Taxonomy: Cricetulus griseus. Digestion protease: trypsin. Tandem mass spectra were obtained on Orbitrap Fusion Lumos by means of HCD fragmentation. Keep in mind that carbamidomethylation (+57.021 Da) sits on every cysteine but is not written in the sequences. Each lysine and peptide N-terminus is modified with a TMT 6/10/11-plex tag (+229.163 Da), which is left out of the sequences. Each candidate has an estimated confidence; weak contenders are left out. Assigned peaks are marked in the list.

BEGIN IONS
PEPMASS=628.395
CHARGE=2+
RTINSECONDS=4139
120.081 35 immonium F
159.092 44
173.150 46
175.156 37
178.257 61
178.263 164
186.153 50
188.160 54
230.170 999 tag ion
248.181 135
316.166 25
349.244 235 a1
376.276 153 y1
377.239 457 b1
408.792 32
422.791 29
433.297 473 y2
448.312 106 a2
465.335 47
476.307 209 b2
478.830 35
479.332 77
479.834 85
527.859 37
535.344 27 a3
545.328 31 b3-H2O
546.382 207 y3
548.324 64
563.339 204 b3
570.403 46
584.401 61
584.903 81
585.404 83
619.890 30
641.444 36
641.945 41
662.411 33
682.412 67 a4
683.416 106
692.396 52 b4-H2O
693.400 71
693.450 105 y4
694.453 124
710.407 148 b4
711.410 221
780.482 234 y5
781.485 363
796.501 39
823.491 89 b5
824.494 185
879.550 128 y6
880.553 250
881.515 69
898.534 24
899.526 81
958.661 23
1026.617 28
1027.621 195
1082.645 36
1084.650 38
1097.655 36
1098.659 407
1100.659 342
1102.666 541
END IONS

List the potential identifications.
FVSFLGK
Conf.: 99%

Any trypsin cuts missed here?
Missed sites: 0.